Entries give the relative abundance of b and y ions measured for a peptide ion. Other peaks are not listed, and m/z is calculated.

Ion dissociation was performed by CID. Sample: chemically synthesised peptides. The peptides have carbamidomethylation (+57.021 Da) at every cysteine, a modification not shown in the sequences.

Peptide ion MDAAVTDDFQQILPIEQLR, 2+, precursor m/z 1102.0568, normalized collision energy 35
318.11 2 b3
389.15 5 b4
416.26 18 y3
488.22 9 b5
545.30 50 y4
555.34 6 y9²⁺
589.27 6 b6
658.39 8 y5
704.29 10 b7
750.41 9 y12²⁺
755.44 999 y6
819.32 11 b8
858.45 15 y14²⁺
868.53 418 y7
907.99 15 y15²⁺
943.50 22 y16²⁺
966.39 42 b9
979.02 28 y17²⁺
981.61 92 y8
1036.54 23 y18²⁺
1109.67 50 y9
1222.50 40 b11
1237.73 45 y10
1335.59 255 b12
1384.79 36 y11
1448.67 479 b13
1499.82 39 y12
1545.73 10 b14
1614.85 24 y13
1658.81 53 b15
1715.90 83 y14
1787.85 31 b16
1814.96 10 y15
1915.91 17 b17
1957.04 7 y17

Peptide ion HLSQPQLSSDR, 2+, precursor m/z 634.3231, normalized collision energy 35
251.15 424 b2
282.15 1 b5²⁺
289.15 1 y5²⁺
290.15 94 y2
338.18 28 b3
346.18 1 b6²⁺
353.18 4 y6²⁺
377.18 18 y3
401.71 8 y7²⁺
402.72 1 b7²⁺
446.24 2 b8²⁺
464.21 60 y4
466.24 115 b4
509.25 2 y9²⁺
547.27 1 b10²⁺
563.29 3 b5
565.79 21 y10²⁺
577.29 31 y5
691.35 14 b6
705.35 13 y6
802.41 521 y7
804.44 48 b7
891.47 15 b8
930.46 145 y8
978.50 5 b9
1017.50 999 y9
1093.53 65 b10
1130.58 115 y10

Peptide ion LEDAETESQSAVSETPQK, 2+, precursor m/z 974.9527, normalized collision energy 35
275.17 4 y2
358.16 17 b3
372.22 372 y3
429.20 35 b4
473.27 410 y4
558.24 93 b5
581.29 4 y11²⁺
602.31 90 y5
659.29 69 b6
689.35 999 y6
696.34 8 y13²⁺
788.33 401 b7
788.41 401 y7
796.38 44 y15²⁺
853.89 16 y16²⁺
859.45 196 y8
875.36 56 b8
918.41 31 y17²⁺
946.48 376 y9
1003.42 102 b9
1074.54 110 y10
1090.45 91 b10
1161.49 461 b11
1161.57 461 y11
1260.56 455 b12
1290.62 172 y12
1347.59 78 b13
1391.66 235 y13
1476.63 201 b14
1520.71 48 y14
1577.68 330 b15
1591.74 19 y15
1674.73 3 b16
1706.77 14 y16
1802.79 30 b17

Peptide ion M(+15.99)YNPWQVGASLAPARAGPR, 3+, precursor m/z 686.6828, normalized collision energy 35
200.62 2 y4²⁺
272.17 2 y2
311.11 103 b2
314.19 4 y6²⁺
329.19 2 y3
362.71 14 y7²⁺
398.23 6 y8²⁺
400.23 5 y4
425.15 81 b3
454.77 4 y9²⁺
498.29 20 y10²⁺
522.20 5 b4
533.81 8 y11²⁺
556.33 12 y5
562.32 84 y12²⁺
611.85 49 y13²⁺
627.37 14 y6
675.88 100 y14²⁺
708.28 11 b5
724.42 11 y7
768.92 45 y15²⁺
795.46 4 y8
817.45 999 y16²⁺
893.94 15 b17²⁺
908.54 11 y9
935.41 23 b7
942.46 9 b18²⁺
956.00 46 y18²⁺
992.43 1 b8
995.57 1 y10
1063.47 3 b9
1066.61 2 y11
1123.63 2 y12
1150.50 1 b10
1334.62 1 b12

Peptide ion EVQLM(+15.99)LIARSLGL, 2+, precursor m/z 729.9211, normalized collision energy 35
229.12 11 b2
302.21 40 y3
357.18 28 b3
365.23 3 y7²⁺
389.24 58 y4
421.78 12 y8²⁺
470.26 29 b4
495.29 11 y9²⁺
535.80 617 b9²⁺
545.34 221 y5
579.32 518 b10²⁺
616.38 352 y6
617.30 176 b5
635.86 376 b11²⁺
664.37 999 b12²⁺
729.46 3 y7
730.38 2 b6
842.55 56 y8
843.46 192 b7
914.50 226 b8
989.58 39 y9
1070.60 185 b9
1102.67 28 y10
1157.63 211 b10
1230.72 17 y11
1270.72 30 b11
1327.74 15 b12

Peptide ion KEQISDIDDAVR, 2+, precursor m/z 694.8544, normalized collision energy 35
258.14 77 b2
274.19 15 y2
345.22 324 y3
351.18 51 b6²⁺
386.20 32 b3
402.20 2 y7²⁺
445.71 4 y8²⁺
460.25 435 y4
465.23 9 b8²⁺
499.29 90 b4
502.26 10 y9²⁺
558.26 29 b10²⁺
566.29 10 y10²⁺
575.28 194 y5
586.32 40 b5
607.80 4 b11²⁺
630.81 43 y11²⁺
688.36 270 y6
701.35 108 b6
803.39 272 y7
814.43 59 b7
890.42 999 y8
929.46 223 b8
1003.51 417 y9
1044.48 232 b9
1115.52 98 b10
1131.56 293 y10
1214.59 59 b11
1260.61 324 y11

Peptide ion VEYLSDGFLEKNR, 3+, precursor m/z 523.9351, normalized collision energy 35
175.12 1 y1
229.12 108 b2
273.65 1 y4²⁺
289.16 1 y2
330.20 1 y5²⁺
392.18 26 b3
403.73 2 y6²⁺
417.26 3 y3
432.24 25 y7²⁺
489.75 17 y8²⁺
505.27 15 b4
533.27 81 y9²⁺
546.30 2 y4
589.81 116 y10²⁺
592.30 3 b5
641.32 1 b11²⁺
659.38 2 y5
671.34 999 y11²⁺
698.34 1 b12²⁺
707.32 4 b6
735.86 96 y12²⁺
764.35 1 b7
806.45 1 y6
863.47 4 y7
911.41 1 b8
1024.50 1 b9
1065.53 1 y9
1153.54 1 b10

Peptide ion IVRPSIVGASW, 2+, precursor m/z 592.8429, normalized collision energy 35
205.10 275 y1
213.16 19 b2
277.18 5 b5²⁺
292.13 698 y2
363.17 32 y3
369.26 402 b3
383.25 7 b7²⁺
411.76 26 b8²⁺
420.19 145 y4
447.28 201 b9²⁺
466.31 9 b4
486.77 75 y9²⁺
490.80 459 b10²⁺
519.26 265 y5
536.30 48 y10²⁺
553.35 38 b5
632.34 21 y6
666.43 318 b6
719.37 3 y7
765.50 467 b7
816.43 383 y8
822.52 102 b8
893.56 999 b9
972.53 96 y9
980.59 640 b10
1071.59 1 y10